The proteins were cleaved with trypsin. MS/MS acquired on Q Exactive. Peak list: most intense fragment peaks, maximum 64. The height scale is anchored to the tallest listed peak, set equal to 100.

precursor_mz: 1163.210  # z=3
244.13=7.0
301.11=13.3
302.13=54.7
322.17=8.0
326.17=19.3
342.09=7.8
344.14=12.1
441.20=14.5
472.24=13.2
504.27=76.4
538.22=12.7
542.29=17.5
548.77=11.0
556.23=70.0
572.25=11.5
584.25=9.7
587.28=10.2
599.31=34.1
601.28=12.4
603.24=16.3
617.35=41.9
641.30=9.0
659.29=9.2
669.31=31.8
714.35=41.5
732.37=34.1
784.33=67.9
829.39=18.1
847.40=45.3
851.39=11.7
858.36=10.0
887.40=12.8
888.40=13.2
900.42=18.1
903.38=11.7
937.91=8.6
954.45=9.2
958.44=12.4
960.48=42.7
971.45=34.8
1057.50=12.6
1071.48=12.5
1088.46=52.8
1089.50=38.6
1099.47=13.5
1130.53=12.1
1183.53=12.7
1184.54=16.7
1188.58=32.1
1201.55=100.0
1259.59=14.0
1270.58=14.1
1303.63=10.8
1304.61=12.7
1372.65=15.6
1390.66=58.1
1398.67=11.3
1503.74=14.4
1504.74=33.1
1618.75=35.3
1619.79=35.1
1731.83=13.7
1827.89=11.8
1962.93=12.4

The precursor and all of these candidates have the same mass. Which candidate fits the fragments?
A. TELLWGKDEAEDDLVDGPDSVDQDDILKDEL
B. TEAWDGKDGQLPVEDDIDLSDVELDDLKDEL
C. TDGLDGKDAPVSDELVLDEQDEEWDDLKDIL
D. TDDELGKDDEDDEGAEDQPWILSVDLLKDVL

B, that is, TEAWDGKDGQLPVEDDIDLSDVELDDLKDEL. Matches among the b and y ions: 4 for A, 17 for B, 2 for C and 0 for D.

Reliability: 0.99
Annotation: 301.11 is internal DGQ | 302.13 is b3 | 326.17 is internal PVE | 344.14 is internal VED | 441.20 is internal PVED | 472.24 is y8-17^2 | 504.27 is y4 | 556.23 is internal PVEDD | 601.28 is b11^2 | 603.24 is b5 | 617.35 is y5 | 669.31 is internal PVEDDI | 732.37 is y6 | 829.39 is y7-18 | 847.40 is y7 | 903.38 is b8 | 960.48 is y8 | 1088.46 is b10 | 1183.53 is b11-18 | 1184.54 is b11-18 iso1 | 1188.58 is y10 | 1201.55 is b11 | 1303.63 is y11 | 1372.65 is y12-18 | 1390.66 is y12 | 1503.74 is y13 | 1618.75 is y14 | 1731.83 is y15